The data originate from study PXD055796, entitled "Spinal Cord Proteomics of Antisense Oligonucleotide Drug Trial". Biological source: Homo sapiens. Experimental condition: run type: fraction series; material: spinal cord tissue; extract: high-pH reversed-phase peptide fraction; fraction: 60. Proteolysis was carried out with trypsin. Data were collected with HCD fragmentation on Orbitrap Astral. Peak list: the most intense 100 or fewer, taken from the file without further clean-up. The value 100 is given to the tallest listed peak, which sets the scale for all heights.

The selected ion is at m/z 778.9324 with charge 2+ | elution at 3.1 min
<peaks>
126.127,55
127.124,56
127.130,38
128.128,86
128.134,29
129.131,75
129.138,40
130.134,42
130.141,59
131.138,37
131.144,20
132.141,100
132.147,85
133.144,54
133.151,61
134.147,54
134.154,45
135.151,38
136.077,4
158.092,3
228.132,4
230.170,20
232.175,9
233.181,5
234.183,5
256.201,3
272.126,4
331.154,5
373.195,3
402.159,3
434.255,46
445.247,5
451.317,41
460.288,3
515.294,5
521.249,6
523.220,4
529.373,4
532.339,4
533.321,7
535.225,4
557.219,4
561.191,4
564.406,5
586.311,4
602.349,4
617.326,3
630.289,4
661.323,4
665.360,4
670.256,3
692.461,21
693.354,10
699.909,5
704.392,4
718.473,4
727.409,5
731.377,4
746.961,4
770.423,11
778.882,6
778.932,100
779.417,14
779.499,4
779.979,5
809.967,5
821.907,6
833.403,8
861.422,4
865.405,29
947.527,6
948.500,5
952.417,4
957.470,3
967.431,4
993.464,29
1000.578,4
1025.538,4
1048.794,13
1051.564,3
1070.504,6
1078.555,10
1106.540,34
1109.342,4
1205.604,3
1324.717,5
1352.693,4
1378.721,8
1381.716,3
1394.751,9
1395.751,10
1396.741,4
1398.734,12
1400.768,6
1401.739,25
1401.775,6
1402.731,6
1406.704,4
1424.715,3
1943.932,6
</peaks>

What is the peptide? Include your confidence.
[TMTpro]-EVC[Carbamidomethyl]GDQIK[TMTpro]
P(correct): 0.98

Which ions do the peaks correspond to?
126.127 tag reporter; 127.124 tag reporter; 127.130 tag reporter; 128.128 tag reporter; 128.134 tag reporter; 129.131 tag reporter; 129.138 tag reporter; 130.134 tag reporter; 130.141 tag reporter; 131.138 tag reporter; 131.144 tag reporter; 132.141 tag reporter; 132.147 tag reporter; 133.144 tag reporter; 133.151 tag reporter; 134.147 tag reporter; 134.154 tag reporter; 135.151 tag reporter; 434.255 b1+; 451.317 y1+; 533.321 b2+; 564.406 y2+; 665.360 a3+; 692.461 y3+; 693.354 b3+; 770.423 p-NH3++; 778.932 p++; 865.405 b5+; 993.464 b6+; 1078.555 a7+; 1106.540 b7+

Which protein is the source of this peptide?
Isoform 3 of Seipin (BSCL2, Q96G97-4), residues 16 to 23.